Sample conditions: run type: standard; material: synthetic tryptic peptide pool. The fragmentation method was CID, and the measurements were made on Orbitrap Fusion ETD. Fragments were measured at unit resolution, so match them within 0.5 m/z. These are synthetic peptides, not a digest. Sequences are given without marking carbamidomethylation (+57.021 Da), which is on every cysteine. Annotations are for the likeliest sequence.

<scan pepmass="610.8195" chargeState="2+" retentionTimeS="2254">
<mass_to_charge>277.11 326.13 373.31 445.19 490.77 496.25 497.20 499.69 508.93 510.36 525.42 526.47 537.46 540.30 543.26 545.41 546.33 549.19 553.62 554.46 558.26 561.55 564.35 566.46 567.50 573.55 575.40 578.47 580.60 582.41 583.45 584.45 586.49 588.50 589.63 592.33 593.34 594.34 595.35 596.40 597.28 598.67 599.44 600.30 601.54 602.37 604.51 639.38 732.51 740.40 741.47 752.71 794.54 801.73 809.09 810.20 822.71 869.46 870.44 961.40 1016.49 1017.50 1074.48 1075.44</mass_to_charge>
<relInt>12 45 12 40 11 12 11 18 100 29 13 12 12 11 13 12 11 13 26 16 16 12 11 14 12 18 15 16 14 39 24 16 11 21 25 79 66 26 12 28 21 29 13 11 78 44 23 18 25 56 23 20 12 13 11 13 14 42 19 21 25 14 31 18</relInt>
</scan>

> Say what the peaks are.
373.31 is y3; 508.93 is y8^2; 510.36 is y4; 582.41 is y9^2; 601.54 is prec-18^2; 639.38 is y5; 740.40 is y6; 741.47 is y6 iso1; 869.46 is y7; 870.44 is y7 iso1; 961.40 is b8; 1016.49 is y8; 1017.50 is y8 iso1; 1074.48 is b9; 1075.44 is b9 iso1

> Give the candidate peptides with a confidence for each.
GFFETEHLLK - 99%

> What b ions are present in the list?
b8 and b9.

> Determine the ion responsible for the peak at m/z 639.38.
The signal at m/z 639.38 corresponds to y5, namely the last 5 residues (EHLLK), charge 1+.